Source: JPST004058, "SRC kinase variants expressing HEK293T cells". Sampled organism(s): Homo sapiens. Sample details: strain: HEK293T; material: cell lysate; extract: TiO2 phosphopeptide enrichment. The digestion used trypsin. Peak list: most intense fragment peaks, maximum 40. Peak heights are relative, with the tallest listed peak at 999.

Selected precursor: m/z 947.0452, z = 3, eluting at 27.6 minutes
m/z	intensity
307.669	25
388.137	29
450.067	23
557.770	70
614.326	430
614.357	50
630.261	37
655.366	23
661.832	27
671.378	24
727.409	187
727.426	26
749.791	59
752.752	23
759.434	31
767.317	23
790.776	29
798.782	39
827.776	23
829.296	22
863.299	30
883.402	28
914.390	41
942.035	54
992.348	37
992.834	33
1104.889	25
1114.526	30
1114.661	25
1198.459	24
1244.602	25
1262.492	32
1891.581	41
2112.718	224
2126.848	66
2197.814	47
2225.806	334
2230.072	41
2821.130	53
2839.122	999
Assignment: S(ph)QTTTERDSDT(ph)DVEEEELPVENR [20%]; alternatively S(ph)QTTTERDS(ph)DTDVEEEELPVENR [20%]; alternatively S(ph)QTTT(ph)ERDSDTDVEEEELPVENR [10%]; alternatively S(ph)QTT(ph)TERDSDTDVEEEELPVENR [10%]
What each peak is under the best match:
  614.326 y5
  307.669 y5^2
  727.409 y6
  1114.526 y9
  557.770 y9^2
  798.782 b13^2
  863.299 b14^2
  992.348 b16^2
  2112.718 b17
  2225.806 b18
  630.261 b6-98
  749.791 b13-98^2
  1104.889 b18-17^2
  2197.814 a18
  914.390 precursor-98^3
  2839.122 precursor
  388.137 int EEE